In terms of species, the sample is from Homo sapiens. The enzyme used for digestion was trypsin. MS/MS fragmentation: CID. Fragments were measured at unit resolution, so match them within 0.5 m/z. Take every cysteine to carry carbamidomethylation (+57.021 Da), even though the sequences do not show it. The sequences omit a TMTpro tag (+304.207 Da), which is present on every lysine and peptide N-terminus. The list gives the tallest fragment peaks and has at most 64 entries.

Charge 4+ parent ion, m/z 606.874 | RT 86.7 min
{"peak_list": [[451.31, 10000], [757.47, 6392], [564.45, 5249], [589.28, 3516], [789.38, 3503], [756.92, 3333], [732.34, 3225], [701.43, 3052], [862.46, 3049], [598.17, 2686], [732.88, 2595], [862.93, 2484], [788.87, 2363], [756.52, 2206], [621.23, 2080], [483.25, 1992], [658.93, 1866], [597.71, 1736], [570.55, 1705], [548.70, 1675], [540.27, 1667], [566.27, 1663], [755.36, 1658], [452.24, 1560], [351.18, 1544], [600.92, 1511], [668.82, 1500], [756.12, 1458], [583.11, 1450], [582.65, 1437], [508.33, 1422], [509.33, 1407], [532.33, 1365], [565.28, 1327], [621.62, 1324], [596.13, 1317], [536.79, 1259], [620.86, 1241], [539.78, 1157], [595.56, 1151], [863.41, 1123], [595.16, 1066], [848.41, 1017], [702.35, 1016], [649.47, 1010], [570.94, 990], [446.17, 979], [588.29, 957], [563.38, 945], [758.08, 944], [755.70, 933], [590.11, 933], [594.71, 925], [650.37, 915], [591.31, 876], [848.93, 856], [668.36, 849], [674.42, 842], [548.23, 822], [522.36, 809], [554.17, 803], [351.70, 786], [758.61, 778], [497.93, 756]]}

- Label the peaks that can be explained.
  351.70	y3^2
451.31	y1
452.24	y1 isotope
564.45	y2
565.28	y2 isotope
668.36	b6^2
701.43	y3
702.35	y3 isotope
732.34	b7^2
789.38	b8^2
848.41	y4
862.46	b9^2

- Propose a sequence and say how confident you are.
  VKEIQEQLFHIK
Assignment confidence: confident, 99%

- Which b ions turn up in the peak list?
  b6, b7, b8 and b9.